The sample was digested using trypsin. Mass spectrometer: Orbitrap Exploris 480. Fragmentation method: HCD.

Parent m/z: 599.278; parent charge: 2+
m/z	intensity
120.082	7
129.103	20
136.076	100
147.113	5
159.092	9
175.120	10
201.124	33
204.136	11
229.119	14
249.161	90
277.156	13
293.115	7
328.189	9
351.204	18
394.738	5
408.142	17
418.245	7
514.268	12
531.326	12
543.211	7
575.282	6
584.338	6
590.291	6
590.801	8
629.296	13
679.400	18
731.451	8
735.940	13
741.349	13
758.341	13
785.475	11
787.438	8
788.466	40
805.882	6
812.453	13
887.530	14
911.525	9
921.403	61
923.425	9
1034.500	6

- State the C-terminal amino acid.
  K = lysine.

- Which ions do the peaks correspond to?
  120.082 = imm F; 129.103 = y1-H2O; 136.076 = imm Y; 147.113 = y1; 204.136 = y2; 249.161 = a2; 277.156 = b2; 293.115 = internal-YE; 351.204 = y3; 408.142 = internal-YED; 514.268 = y4; 629.296 = y5; 758.341 = y6; 921.403 = y7

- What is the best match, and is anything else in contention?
  1. YIYEDYFGK: 0.99

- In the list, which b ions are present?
  b2.